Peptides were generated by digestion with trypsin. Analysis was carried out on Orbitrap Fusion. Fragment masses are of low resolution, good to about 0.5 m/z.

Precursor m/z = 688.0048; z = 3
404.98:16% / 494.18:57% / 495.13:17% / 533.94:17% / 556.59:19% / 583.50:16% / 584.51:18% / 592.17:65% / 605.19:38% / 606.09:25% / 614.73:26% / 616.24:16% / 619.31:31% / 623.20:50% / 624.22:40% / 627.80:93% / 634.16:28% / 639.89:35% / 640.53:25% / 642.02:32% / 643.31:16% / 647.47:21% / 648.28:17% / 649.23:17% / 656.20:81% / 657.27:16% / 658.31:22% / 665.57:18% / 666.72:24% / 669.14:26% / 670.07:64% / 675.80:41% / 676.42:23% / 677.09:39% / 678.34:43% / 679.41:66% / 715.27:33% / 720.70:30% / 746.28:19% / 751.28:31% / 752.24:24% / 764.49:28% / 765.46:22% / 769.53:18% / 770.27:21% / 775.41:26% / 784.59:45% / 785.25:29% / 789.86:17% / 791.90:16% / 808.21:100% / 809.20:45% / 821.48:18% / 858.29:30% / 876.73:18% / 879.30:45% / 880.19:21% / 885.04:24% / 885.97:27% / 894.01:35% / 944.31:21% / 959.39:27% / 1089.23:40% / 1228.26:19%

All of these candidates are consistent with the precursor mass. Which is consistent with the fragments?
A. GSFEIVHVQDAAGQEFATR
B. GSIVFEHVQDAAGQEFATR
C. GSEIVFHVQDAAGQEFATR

Choice A, GSFEIVHVQDAAGQEFATR. Per candidate, the matched b and y ions number 22 for A, 18 for B and 18 for C.

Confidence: confident, 99%
Matched peaks:
494.18,y4
495.13,y4 iso1
556.59,b10^2
592.17,b11^2
623.20,y5
627.80,b12^2
639.89,y17^3
656.20,b13^2
715.27,y13^2
751.28,y6
770.27,b7
784.59,b15^2
808.21,y7
809.20,y7 iso1
821.48,y15^2
858.29,b16^2
879.30,y8
880.19,y8 iso1
885.04,b17-18^2
885.97,y16^2
894.01,b17^2
944.31,b18^2
959.39,y17^2